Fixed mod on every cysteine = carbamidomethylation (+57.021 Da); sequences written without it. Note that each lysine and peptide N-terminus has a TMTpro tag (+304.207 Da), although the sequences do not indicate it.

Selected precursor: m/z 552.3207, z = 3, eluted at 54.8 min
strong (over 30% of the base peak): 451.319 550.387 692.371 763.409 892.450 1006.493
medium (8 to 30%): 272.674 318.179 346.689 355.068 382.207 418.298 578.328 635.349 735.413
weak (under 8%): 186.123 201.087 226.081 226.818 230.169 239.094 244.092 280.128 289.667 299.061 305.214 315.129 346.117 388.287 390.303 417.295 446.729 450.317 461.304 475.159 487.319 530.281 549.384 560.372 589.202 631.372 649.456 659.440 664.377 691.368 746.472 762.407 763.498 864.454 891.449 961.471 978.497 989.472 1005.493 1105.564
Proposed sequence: ICGGAENVVK - 99%
Monoisotopic mass: 1653.9369 Da
Mass error: +2.0 ppm
Interpreted peaks: 451.319 is y1 | 550.387 is y2 | 649.456 is y3 | 763.498 is y4 | 418.298 is b1 | 578.328 is b2 | 635.349 is b3 | 692.371 is b4 | 763.409 is b5 | 892.450 is b6 | 1006.493 is b7 | 1105.564 is b8 | 746.472 is y4-NH3 | 989.472 is b7-NH3 | 390.303 is a1 | 664.377 is a4 | 735.413 is a5 | 864.454 is a6 | 978.497 is a7 | 201.087 is int(AE) | 226.081 is int(EN-H2O) | 244.092 is int(EN) | 315.129 is int(AEN) | 346.117 is int(CGGA) | 305.214 is tag ion

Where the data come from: Proteins were subjected to digestion with trypsin. Acquisition instrument: Orbitrap Fusion Lumos.